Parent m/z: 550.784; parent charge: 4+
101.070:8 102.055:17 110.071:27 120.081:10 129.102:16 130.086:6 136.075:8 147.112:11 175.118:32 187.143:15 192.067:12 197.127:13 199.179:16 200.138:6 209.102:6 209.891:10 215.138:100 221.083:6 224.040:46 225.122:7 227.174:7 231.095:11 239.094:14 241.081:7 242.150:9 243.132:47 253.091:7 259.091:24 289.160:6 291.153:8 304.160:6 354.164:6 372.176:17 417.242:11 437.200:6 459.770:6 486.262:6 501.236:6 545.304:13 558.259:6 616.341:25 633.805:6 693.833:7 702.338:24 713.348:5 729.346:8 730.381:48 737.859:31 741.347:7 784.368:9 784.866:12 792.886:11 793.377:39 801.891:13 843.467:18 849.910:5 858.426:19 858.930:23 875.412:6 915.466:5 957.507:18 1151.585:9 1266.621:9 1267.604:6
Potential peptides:
* LEEIIQAHDGHNLNAQLER: confident
Formula: C93H150N30O32 | Calculated monoisotopic mass: 2199.1032 Da | Intensity explained: 75% | Cleavages seen: 16 of 18 | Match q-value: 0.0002 | Measured neutral mass: 2199.107 Da
Assigned peaks: 101.07 is immonium Q, 102.06 is immonium E, 110.07 is immonium H, 175.12 is y1, 199.18 is II-CO internal, 209.10 is AH internal, 215.14 is a2, 225.12 is b2-H2O, 227.17 is II internal, 231.10 is EE-CO internal, 241.08 is EE-H2O internal, 242.15 is IQ internal, 243.13 is b2, 253.09 is HD internal, 259.09 is EE internal, 304.16 is y2, 354.16 is b3-H2O, 372.18 is b3, 417.24 is y3, 545.30 is y4, 616.34 is y5, 633.81 is y11^2, 693.83 is y12-NH3^2, 702.34 is y12^2, 713.35 is y6-NH3, 729.35 is y13-NH3^2, 730.38 is y6, 737.86 is y13^2, 784.37 is b14-NH3^2, 784.87 is b14-NH3^2 13C, 792.89 is b14^2, 793.38 is y14-NH3^2, 801.89 is y14^2, 843.47 is y7, 849.91 is y15-NH3^2, 858.43 is y15^2, 858.93 is y15^2 13C, 957.51 is y8, 1151.59 is y10, 1266.62 is y11

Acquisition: Proteins were cut into peptides with trypsin. Instrument of acquisition: Q Exactive HF.